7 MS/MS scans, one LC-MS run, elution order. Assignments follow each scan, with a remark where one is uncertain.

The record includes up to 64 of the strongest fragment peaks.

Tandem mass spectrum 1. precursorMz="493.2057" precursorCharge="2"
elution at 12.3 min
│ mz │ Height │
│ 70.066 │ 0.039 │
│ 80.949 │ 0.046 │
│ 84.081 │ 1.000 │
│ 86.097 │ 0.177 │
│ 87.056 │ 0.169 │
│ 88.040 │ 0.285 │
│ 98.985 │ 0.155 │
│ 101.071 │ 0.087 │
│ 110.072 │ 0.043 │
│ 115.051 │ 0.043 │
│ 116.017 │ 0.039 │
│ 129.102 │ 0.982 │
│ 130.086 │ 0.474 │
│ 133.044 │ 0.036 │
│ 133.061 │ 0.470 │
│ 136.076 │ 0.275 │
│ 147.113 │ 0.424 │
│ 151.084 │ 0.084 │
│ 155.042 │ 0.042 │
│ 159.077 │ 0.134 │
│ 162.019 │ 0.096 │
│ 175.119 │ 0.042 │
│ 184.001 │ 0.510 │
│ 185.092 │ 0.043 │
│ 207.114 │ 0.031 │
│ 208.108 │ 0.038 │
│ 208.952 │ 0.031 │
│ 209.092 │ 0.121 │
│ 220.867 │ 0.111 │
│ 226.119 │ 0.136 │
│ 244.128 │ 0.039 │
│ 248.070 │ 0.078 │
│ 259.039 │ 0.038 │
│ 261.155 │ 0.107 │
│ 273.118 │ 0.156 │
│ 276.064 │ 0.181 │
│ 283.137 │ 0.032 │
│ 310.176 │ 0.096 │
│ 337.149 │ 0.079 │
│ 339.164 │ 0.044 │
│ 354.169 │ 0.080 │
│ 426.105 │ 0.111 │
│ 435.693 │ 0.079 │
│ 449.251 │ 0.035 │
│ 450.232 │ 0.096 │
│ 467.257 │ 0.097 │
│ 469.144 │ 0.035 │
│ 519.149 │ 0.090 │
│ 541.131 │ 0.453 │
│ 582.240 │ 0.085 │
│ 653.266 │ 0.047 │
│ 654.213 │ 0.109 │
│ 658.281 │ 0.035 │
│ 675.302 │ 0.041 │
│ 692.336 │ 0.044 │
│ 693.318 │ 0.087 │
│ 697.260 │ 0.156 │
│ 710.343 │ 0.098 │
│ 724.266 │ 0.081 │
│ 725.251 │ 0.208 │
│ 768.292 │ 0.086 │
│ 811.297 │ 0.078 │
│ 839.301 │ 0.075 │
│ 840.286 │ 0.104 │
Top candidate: DC[Carbamidomethyl]QDIANK with a sodium ion in place of a proton (+21.982 Da) (unlocalised)
Confidence in the match: 90%
Source protein: Fibrinogen gamma chain (FGG, P02679) | Measured neutral mass: 984.397 Da
Peaks accounted for: {"immonium K-NH3": 84.08, "immonium L/I": 86.10, "immonium N": 87.06, "a1": 88.04, "immonium Q": 101.07, "y1-H2O": 129.10, "y1-NH3": 130.09, "immonium C(cam)": 133.04, "y1": 147.11, "y2-NH3": 244.13, "a2": 248.07, "y2": 261.16, "b2": 276.06, "internal C[Carbamidomethyl]QD[Cation:Na]": 426.11, "y7++": 435.69, "b4": 541.13, "b5": 654.21, "y6-H2O": 692.34, "y6-NH3": 693.32, "a6": 697.26, "y6": 710.34, "b6": 725.25, "a7": 811.30, "b7": 839.30}

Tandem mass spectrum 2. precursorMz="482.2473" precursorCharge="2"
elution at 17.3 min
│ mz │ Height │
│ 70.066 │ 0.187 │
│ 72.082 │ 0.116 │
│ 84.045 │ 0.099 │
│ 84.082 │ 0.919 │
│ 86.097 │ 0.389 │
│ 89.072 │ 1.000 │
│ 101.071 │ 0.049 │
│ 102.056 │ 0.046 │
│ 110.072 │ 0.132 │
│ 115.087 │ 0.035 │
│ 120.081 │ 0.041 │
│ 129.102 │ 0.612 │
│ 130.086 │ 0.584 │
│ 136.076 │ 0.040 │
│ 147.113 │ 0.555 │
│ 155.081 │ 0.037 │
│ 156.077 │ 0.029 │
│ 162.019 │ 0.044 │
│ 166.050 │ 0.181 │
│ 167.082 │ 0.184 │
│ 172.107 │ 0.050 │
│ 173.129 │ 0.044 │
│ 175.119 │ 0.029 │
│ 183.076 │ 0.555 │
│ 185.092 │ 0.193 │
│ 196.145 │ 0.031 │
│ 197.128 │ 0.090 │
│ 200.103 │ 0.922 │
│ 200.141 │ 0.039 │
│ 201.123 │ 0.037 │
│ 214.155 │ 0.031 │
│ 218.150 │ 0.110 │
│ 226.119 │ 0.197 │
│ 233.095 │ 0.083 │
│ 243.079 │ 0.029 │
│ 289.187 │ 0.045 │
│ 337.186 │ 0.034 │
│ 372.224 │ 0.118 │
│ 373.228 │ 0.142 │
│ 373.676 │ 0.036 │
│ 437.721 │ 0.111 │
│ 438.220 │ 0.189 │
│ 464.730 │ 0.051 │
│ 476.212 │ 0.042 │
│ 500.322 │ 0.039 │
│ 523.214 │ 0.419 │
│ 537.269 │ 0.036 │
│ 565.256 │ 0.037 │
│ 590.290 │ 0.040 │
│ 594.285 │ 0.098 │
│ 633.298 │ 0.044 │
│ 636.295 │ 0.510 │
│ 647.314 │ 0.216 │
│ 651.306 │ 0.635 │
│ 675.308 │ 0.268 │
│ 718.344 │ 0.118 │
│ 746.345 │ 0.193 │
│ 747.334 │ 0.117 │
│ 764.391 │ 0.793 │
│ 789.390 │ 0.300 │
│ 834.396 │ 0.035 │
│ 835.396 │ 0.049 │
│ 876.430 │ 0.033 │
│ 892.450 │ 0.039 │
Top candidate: AQLGGPEAAK plus a sodium ion in place of a proton (+21.982 Da), site not determined
Confidence in the match: 90%
Source protein: Heat shock protein beta-1 (HSPB1, P04792) | Measured neutral mass: 962.480 Da
Peaks accounted for: {"immonium P": 70.07, "immonium Q-NH3": 84.05, "immonium K-NH3": 84.08, "immonium L/I": 86.10, "immonium Q": 101.07, "y1-H2O": 129.10, "y1-NH3": 130.09, "y1": 147.11, "internal GP": 155.08, "a2": 172.11, "b2-NH3": 183.08, "b2": 200.10, "y2-H2O": 200.14, "y2-NH3": 201.12, "y2": 218.15, "y3": 289.19, "y9-H2O++": 437.72, "y5": 537.27, "y6": 594.29, "y7-H2O": 633.30, "a7": 647.31, "y7": 651.31, "b7": 675.31, "a8": 718.34, "b8": 746.35, "y8": 764.39, "y9": 892.45}

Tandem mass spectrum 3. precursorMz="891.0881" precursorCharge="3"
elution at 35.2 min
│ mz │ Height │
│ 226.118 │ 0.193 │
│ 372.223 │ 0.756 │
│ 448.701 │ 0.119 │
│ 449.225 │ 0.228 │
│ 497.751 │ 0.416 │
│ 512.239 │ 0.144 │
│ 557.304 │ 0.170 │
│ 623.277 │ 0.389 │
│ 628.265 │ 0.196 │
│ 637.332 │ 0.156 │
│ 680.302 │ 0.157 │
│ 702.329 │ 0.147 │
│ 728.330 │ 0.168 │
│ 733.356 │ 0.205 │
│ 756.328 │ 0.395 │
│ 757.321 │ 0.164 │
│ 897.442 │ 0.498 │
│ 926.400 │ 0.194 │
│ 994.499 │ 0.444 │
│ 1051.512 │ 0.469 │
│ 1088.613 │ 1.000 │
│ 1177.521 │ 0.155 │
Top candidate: GAP[Oxidation]GDRGEP[Oxidation]GPPGPAGFAGPPGADGQPGAK
Confidence in the match: 30%
Lower-ranked matches: anything else, probability 70%
Measured neutral mass: 2670.242 Da
Peaks accounted for: {"internal QP": 226.12, "y4": 372.22, "y10++": 449.23, "y11++": 497.75, "y6": 557.30, "internal P[Oxidation]GDRGE": 628.27, "a8": 728.33, "b8": 756.33, "y10": 897.44, "b10": 926.40, "y11": 994.50, "y12": 1051.51, "b13": 1177.52}

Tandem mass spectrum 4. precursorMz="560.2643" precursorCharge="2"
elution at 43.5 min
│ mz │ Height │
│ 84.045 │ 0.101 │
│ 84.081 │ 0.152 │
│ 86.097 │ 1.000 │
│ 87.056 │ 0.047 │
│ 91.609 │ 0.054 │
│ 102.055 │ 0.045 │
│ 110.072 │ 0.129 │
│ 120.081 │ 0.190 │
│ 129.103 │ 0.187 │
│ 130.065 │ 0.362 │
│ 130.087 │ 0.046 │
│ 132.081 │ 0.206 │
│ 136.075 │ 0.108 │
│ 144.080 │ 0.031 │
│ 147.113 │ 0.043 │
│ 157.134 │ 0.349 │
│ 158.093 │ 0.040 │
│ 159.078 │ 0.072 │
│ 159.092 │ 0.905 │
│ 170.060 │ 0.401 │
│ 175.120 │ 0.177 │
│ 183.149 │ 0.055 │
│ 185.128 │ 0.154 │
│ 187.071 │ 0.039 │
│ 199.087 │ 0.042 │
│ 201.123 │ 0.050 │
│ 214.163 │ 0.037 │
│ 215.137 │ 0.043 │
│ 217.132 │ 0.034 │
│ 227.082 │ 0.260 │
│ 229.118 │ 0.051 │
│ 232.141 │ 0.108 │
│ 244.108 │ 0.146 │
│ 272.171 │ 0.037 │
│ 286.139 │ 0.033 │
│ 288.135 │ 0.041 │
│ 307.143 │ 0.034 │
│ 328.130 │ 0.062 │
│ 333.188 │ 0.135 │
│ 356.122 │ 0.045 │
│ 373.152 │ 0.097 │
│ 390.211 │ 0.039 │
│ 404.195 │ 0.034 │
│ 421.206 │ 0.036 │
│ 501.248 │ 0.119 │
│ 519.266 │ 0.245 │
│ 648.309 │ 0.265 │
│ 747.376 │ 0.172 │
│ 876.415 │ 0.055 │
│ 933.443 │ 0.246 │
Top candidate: WGEVEWTGR
Confidence in the match: 99%
Precursor error: -0.4 ppm | Cleavages seen: 8 of 8 | Source protein: Calpain-2 catalytic subunit (CAPN2, P17655) | Measured neutral mass: 1118.514 Da | Termini: one end was not made by the enzyme
Peaks accounted for: {"immonium E-H2O": 84.05, "immonium E": 102.06, "y1-NH3": 158.09, "immonium W": 159.09, "y1": 175.12, "y2": 232.14, "b2": 244.11, "internal GEV": 286.14, "y3": 333.19, "b3": 373.15, "y4": 519.27, "y5": 648.31, "y6": 747.38, "y7": 876.42, "y8": 933.44}

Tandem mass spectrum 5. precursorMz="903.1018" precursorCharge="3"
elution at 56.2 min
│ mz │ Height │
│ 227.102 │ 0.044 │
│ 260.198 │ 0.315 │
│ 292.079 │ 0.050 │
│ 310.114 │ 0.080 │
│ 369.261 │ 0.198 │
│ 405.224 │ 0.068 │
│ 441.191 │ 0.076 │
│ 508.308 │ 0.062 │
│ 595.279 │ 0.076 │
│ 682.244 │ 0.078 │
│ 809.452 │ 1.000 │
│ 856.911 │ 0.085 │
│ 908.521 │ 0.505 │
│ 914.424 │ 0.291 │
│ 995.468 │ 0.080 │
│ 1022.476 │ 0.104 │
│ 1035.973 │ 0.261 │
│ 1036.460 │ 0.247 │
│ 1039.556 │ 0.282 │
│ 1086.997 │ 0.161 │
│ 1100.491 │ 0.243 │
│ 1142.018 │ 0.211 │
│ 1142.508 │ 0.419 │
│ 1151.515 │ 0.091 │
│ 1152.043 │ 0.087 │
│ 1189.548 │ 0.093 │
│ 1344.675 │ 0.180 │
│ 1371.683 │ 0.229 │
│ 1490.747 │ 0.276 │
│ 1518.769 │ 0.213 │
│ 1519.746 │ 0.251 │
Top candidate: LVRPEVDVMC[Carbamidomethyl]TAFH[Carbamidomethyl]DNEETFLK
Confidence in the match: 90%
Precursor error: +2.0 ppm | Cleavages seen: 11 of 21 | Source protein: Albumin (ALB, P02768) | Measured neutral mass: 2706.284 Da
Peaks accounted for: {"internal PE": 227.10, "y2": 260.20, "internal MC[Carbamidomethyl]": 292.08, "internal H[Carbamidomethyl]D": 310.11, "b3": 369.26, "b7++": 405.22, "y4": 508.31, "y9++": 595.28, "b7": 809.45, "b14++": 856.91, "b8": 908.52, "b15++": 914.42, "y8": 995.47, "b17++": 1035.97, "b9": 1039.56, "b18++": 1100.49, "b19-H2O++": 1142.02, "b19-NH3++": 1142.51, "y9": 1189.55, "b12": 1371.68, "a13": 1490.75, "b13": 1518.77}

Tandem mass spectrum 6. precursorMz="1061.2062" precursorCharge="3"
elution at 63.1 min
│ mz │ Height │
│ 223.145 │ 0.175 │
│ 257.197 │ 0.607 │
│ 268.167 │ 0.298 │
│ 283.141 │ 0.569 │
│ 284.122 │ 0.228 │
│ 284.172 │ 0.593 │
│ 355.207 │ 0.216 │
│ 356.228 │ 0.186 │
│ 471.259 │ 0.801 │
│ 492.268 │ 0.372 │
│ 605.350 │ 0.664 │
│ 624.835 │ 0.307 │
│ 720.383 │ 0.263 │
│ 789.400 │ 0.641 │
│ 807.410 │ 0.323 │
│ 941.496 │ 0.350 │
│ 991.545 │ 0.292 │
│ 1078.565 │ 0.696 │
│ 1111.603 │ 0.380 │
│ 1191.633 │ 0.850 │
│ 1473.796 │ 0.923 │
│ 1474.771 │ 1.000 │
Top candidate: K[Carbamidomethyl]VADALTNAVAHVDDMPNALSALSDLHAHK
Confidence in the match: 35%
Lower-ranked matches: [Carbamidomethyl]-KVADALTNAVAHVDDMPNALSALSDLHAHK, probability 35%; anything else, probability 30%
Localization is not certain.
Measured neutral mass: 3180.597 Da
Peaks accounted for for the leading candidate: {"a2": 257.20, "b2-NH3": 268.17, "internal PNA": 283.14, "y2": 284.17, "y3": 355.21, "b3": 356.23, "b4": 471.26, "y4": 492.27, "y5": 605.35, "b12++": 624.84, "y6": 720.38, "b15++": 789.40, "y7": 807.41, "b9": 941.50, "y9": 991.55, "y10": 1078.57, "b11": 1111.60, "y11": 1191.63, "y14": 1473.80}

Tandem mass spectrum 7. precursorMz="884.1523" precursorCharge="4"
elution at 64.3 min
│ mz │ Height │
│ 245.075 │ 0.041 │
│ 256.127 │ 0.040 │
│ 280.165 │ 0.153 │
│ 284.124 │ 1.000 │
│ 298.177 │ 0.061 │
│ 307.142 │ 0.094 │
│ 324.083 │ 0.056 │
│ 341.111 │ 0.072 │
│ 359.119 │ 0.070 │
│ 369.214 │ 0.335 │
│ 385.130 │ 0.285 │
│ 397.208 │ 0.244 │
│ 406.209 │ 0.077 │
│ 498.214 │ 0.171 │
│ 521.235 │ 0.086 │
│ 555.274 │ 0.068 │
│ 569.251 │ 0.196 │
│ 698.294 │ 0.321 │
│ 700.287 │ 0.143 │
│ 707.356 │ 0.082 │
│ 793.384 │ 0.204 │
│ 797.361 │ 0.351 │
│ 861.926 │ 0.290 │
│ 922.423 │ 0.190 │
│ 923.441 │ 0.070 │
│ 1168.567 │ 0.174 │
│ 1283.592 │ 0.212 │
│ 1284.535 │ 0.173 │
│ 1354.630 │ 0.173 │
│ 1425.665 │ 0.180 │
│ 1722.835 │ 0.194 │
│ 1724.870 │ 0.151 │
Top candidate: SHC[Carbamidomethyl]IAEVENDEMPADLPSLAADFVESK[Carbamidomethyl]DVC[Carbamidomethyl]K
Confidence in the match: 70%
Lower-ranked matches: anything else, probability 30%
Measured neutral mass: 3532.580 Da
Peaks accounted for: {"internal DE": 245.08, "internal LPS-H2O": 280.17, "internal PAD": 284.12, "internal LPS": 298.18, "y2": 307.14, "internal END-H2O": 341.11, "internal END": 359.12, "internal PSLA": 369.21, "b3": 385.13, "internal PADL": 397.21, "y3": 406.21, "b4": 498.21, "y4": 521.24, "internal PSLAAD": 555.27, "b5": 569.25, "b6": 698.29, "y6": 793.38, "b7": 797.36, "y15++": 861.93, "y7": 922.42, "y9": 1168.57, "y10": 1283.59, "b11": 1284.54, "y11": 1354.63, "y12": 1425.67, "y15": 1722.84}

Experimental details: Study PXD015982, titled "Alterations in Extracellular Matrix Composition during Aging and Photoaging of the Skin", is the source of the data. The sample derives from Homo sapiens. Sample details: material: skin, forearm (sun-exposed); extract: cellular fraction (NaCl/CHAPS). The protein sample was treated with trypsin for digestion. These spectra were measured on LTQ Orbitrap Velos.